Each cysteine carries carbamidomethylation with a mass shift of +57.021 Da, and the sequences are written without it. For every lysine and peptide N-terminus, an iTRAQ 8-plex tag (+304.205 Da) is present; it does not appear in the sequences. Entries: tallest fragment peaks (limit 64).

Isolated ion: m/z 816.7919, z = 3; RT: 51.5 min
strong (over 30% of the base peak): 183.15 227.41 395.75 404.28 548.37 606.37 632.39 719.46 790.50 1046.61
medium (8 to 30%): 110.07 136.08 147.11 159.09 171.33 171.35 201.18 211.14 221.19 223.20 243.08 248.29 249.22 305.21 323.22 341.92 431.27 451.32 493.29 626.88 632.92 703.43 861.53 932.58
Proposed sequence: TSILAAANPIESQWNPK 99%
Modified residues: only the fixed ones | Chemical formula: C96[13C]14H178N28[15N]2O32 | Monoisotopic mass: 2447.3634 Da | Intensity explained: 49% | Bond coverage: 9 of 16 | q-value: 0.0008 | Protein match: DNA replication licensing factor MCM4 (MCM4, A0A452F3J6) | Protein's organism: Capra hircus | Observed mass: 2447.354 Da | Residues whose order the peaks leave open: T1-S2, P9-N15
Interpreted peaks: 451.32 is y1, 548.37 is y2, 493.29 is b2, 606.37 is b3, 719.46 is b4, 790.50 is b5, 861.53 is b6, 932.58 is b7, 1046.61 is b8, 183.15 is PI-CO internal, 211.14 is PI internal, 159.09 is imm W, 305.21 is cleaved tag

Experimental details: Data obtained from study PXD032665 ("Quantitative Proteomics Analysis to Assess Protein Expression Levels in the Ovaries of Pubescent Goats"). Sample: Capra hircus. Sample details: strain: Anhui white goat; material: ovary; itraq mix: prepubertal and pubertal ovaries. Digestion: trypsin. Instrument of acquisition: Q Exactive HF.